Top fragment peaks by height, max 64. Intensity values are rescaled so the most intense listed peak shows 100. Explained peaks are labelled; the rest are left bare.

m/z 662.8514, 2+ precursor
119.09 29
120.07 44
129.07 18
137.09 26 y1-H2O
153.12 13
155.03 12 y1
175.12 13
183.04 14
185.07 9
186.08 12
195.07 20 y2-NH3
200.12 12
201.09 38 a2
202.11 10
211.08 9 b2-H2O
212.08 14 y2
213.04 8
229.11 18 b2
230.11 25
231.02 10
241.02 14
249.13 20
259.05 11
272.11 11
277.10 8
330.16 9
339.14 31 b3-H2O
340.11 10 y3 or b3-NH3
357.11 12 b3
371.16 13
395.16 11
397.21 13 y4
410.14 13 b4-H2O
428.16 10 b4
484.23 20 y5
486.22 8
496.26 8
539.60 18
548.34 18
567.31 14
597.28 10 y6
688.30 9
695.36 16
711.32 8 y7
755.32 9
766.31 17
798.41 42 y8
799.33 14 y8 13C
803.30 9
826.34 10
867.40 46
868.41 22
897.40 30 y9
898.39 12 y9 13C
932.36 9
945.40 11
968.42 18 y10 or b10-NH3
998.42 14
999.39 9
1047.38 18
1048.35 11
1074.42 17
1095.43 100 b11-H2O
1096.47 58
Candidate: EVQAVSNLSGQGK[Label:13C(6)15N(2)] [0.99]
Monoisotopic mass: 1323.6874 Da; Matched intensity: 42%; Protein match: Protein BANP (BANP, Q8N9N5); Protein positions: 263-275; Organism: Homo sapiens; Observed mass: 1323.688 Da

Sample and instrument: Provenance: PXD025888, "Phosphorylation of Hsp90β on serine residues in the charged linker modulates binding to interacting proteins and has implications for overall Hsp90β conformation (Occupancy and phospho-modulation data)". Organism: Homo sapiens. MS used: Orbitrap Fusion. Fragments were measured at unit resolution, so match them within 0.5 m/z.